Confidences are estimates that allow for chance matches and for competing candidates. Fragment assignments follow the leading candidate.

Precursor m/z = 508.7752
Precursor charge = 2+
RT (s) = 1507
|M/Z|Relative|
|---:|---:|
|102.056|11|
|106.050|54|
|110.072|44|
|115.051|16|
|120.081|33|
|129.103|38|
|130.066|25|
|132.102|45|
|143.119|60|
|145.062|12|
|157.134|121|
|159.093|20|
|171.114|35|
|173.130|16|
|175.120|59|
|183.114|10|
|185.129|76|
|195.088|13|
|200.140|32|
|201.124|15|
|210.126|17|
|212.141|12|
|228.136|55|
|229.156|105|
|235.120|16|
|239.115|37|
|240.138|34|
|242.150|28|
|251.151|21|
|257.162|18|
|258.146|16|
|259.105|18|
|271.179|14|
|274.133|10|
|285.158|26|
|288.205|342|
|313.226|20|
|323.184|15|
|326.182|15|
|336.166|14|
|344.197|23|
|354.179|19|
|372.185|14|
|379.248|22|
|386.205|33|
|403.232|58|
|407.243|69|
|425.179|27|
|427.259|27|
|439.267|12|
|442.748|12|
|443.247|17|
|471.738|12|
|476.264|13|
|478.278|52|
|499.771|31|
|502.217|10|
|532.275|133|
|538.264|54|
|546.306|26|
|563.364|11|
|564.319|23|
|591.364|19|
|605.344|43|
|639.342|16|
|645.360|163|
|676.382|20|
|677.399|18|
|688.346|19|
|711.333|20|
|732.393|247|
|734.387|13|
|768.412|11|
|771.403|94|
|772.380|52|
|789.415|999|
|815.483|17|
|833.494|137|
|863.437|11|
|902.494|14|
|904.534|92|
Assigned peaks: E immonium 102.056, b_2 115.051, internal GI-CO 143.119, internal GS 145.062, internal GI 171.114, internal SL-CO 173.130, y_1 175.120, internal SL-H2O 183.114, a_3 200.140, internal SL 201.124, b_3-H2O 210.126, b_3 228.136, internal IGS-H2O 240.138, a_4 257.162, internal IGS 258.146, y_2-NH3 271.179, b_4 285.158, y_2 288.205, y_5^2+ 323.184, a_5 344.197, b_5-H2O 354.179, b_5 372.185, y_3-NH3 386.205, y_3 403.232, y_8-H2O^2+ 442.748, precursor-H2O^2+ 499.771, y_4 532.275, y_5 645.360, b_8-H2O 711.333, y_6 732.393, y_7-H2O 771.403, y_7-NH3 772.380, y_7 789.415, y_8 902.494
Candidate sequences:
#1 GGIGSLEDIR (99%)
Modified residues: none
Formula: C42H73N13O16
Share of listed intensity explained: 64%
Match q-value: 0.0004
Precursor neutral mass: 1015.536 Da
Order taken from the database: none

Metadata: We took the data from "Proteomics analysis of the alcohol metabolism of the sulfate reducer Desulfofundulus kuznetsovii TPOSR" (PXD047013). Sample origin: Desulfofundulus sp. TPOSR. Experimental condition: strain: TPOSR (DSM 110707); genome: GCF_011393055.1; material: cells; time: mid-exponential phase. Protease used: trypsin. Fragmentation was carried out by HCD, with Orbitrap Exploris 480 as the instrument.